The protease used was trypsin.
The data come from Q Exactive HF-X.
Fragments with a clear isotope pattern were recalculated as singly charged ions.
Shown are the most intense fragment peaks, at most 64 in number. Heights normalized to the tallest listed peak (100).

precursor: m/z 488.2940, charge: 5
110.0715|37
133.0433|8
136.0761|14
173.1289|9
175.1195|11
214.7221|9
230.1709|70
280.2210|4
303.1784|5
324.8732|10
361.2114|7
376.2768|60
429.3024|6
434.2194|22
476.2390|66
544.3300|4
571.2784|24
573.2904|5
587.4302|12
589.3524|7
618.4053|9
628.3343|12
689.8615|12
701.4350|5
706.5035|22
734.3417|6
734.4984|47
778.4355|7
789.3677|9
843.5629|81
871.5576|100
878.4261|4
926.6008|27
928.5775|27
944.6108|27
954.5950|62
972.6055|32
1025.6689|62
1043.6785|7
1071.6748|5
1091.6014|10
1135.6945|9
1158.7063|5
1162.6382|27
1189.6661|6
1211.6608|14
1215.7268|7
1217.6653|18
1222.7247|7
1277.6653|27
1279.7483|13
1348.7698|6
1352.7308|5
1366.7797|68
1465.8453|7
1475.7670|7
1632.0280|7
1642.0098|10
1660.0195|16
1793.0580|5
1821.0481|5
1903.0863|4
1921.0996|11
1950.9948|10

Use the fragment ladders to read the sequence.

Neutral mass 2436.434 Da (precursor m/z 488.2940, 5+).

y series | from C-terminus | start H2O + H+ (19.018):
y1 376.2768: +357.2590 = K(+229.16)
y3 618.4053: +242.1285 = tentatively E + L/I, order unknown
y4 778.4355: +160.0302 = C(+57.02)
y5 1135.6945: +357.2590 = K(+229.16)
y6 1222.7247: +87.0302 = S
y7 1279.7483: +57.0236 = G
y8 1366.7797: +87.0314 = S
y9 1465.8453: +99.0656 = V
Delta mass, final y ion to intact peptide (MH+): 971.60 = residues not identified by this step

Reading from the N-terminal end, the b series starts at a proton (1.007):
b1 587.4302: +586.4229 = K(+229.16) with the terminal +229.16
b2 734.4984: +147.0682 = F
b3 871.5576: +137.0592 = H
b4 972.6055: +101.0479 = T
b5 1071.6748: +99.0693 = V
b6 1158.7063: +87.0315 = S
b7 1215.7268: +57.0205 = G
b9 1660.0195: +444.2927 = tentatively K(+229.16) + S, order unknown

What the steps support is (tmt)-K(tmt)FHTVSGSK(tmt)C(cam)[242.1285 Da]K(tmt); they leave the rest open.

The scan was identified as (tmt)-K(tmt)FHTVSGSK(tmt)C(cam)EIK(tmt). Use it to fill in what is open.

- EI: calculated 242.127, observed 242.1285
Peptide mass: 2436.433 Da (calculated).

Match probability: 99%
Fragment matches: imm H = 110.0715, imm C(cam) = 133.0433, tag ion = 230.1709, b4+++ = 324.8732, y1 = 376.2768, b1 = 587.4302, int SGSK(tmt) = 589.3524, y3 = 618.4053, a2 = 706.5035, b2 = 734.4984, y4 = 778.4355, a3 = 843.5629, b3 = 871.5576, a4 = 944.6108, b4-H2O = 954.5950, b4 = 972.6055, a5 = 1043.6785, b5 = 1071.6748, y5 = 1135.6945, b6 = 1158.7063, b7 = 1215.7268, y6 = 1222.7247, y7 = 1279.7483, y8-H2O = 1348.7698, y8 = 1366.7797, y9 = 1465.8453, a9 = 1632.0280, b9-H2O = 1642.0098, b9 = 1660.0195